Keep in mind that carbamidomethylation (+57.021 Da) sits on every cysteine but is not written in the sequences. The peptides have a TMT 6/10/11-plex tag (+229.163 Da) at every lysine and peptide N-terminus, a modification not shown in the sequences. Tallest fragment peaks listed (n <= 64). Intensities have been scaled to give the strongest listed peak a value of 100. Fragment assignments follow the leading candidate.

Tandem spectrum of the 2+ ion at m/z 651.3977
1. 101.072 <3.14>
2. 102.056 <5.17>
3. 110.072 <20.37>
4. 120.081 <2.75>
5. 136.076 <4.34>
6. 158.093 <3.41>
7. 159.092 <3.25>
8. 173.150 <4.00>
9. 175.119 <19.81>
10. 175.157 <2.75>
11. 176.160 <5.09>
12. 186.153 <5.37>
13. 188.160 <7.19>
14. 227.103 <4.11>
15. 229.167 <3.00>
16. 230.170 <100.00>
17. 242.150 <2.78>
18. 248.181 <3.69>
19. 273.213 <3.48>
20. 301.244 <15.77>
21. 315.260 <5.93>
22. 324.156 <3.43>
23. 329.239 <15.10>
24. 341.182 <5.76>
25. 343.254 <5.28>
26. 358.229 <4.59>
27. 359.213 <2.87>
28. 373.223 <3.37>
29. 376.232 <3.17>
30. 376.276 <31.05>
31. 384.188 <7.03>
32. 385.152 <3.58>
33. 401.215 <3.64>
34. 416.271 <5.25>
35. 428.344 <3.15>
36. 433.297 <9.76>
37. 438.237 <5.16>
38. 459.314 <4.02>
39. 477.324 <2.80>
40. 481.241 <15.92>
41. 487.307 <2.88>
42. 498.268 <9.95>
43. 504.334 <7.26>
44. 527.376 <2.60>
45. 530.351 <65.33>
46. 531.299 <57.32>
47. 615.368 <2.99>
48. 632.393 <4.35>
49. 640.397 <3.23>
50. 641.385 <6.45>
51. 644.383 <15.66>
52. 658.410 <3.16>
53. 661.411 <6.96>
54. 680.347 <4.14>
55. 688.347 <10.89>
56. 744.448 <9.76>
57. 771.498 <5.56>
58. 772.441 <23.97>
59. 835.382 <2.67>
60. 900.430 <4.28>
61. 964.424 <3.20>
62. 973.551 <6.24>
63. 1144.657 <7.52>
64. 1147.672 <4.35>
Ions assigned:
m/z 230.170: intact tag
m/z 530.351: y3
m/z 531.299: b3
m/z 376.276: y1
m/z 772.441: b5
m/z 301.244: a1
m/z 644.383: b4
m/z 329.239: b1
m/z 433.297: y2
m/z 744.448: a5
m/z 641.385: y4-NH3
m/z 973.551: y7
m/z 771.498: y5
m/z 416.271: b2
m/z 640.397: y4-H2O
m/z 658.410: y4
m/z 101.072: imm(Q)
m/z 242.150: int LQ
Possible sequences:
* VSDLQPGK	confident
Modified residues: only the fixed ones; Elemental formula: C52[13C]8H102N12[15N]2O17; Calculated mass: 1300.7756 Da; Precursor mass error: +4.0 ppm; Cleavages seen: 7 of 7; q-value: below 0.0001; Protein: Myomesin-3 (Myom3, A2ABU4); Position in protein: 865-872; Species: Mus musculus

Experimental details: Organism of origin: Mus musculus. Conditions of this sample: material: skeletal muscle. Digested with trypsin. The instrument in this experiment was Q Exactive HF.